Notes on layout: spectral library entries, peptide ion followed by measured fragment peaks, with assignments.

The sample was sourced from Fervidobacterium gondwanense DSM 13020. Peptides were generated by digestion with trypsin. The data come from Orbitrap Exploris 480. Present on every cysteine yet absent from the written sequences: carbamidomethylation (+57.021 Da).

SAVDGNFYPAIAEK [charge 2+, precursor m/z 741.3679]
(129.102,145) y1-H2O,
(131.082,358) a2,
(142.141,141),
(147.113,159) y1,
(149.045,215),
(159.076,701) b2,
(212.638,114),
(215.102,186) int VD,
(226.537,629),
(226.570,706),
(240.028,124),
(245.678,115),
(258.145,175) b3,
(276.154,121) y2,
(292.236,125),
(299.062,373),
(347.192,326) y3,
(359.030,307),
(460.274,165) y4,
(628.366,999) y6,
(791.436,438) y7,
(926.757,132),
(938.498,214) y8,
(1109.580,256),
(1110.564,133),
(1224.580,325) y11
P(correct): 99%

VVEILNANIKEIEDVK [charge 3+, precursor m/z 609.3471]
(121.237,48),
(129.102,59) y1-H2O,
(130.139,45),
(147.113,64) y1,
(171.149,336) a2,
(199.144,116) b2,
(215.141,96),
(226.553,999),
(239.364,44),
(243.134,62),
(246.182,98) y2,
(355.069,115),
(636.842,79) y11++,
(643.404,46),
(677.025,45),
(693.383,81) y12++,
(749.928,62) y13++,
(860.478,60) y7,
(1050.521,51),
(1142.929,48),
(1158.631,46) y10,
(1206.186,46),
(1625.794,49)
P(correct): 99%